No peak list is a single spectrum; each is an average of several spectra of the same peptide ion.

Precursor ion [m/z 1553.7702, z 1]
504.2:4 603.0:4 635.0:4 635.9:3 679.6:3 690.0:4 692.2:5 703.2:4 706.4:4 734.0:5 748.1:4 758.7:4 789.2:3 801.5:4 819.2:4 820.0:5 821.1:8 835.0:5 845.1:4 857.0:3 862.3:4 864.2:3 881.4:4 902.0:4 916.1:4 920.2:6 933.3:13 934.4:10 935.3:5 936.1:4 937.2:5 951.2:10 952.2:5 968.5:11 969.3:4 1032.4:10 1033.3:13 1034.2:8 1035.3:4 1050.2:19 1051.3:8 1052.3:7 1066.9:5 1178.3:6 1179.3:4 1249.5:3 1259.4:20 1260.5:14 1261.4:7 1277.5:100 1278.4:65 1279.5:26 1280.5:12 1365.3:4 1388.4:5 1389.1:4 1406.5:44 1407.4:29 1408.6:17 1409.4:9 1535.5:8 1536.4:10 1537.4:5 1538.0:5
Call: GMINAVSFMVKVEE
Reliability: 0.99
Other possibilities: none
PTMs: none | Chemical formula: C68H112N16O21S2 | Organism: Escherichia coli | Order taken from the database: G1-V6, S7-M9, K11-V12
Ion assignments:
933.3 b9-H2O+
951.2 b9+
952.2 b9+ 13C
968.5 y8+
1032.4 b10-H2O+
1050.2 b10+
1051.3 b10+ 13C
1259.4 b12-H2O+
1260.5 b12-H2O+ 13C
1277.5 b12+
1278.4 b12+ 13C
1406.5 b13+
1407.4 b13+ 13C
1535.5 precursor-H2O+
1536.4 precursor-NH3+

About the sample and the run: Origin (species): Escherichia coli. Fragmentation technique: CID. Expect fragment mass errors of up to 0.5 m/z.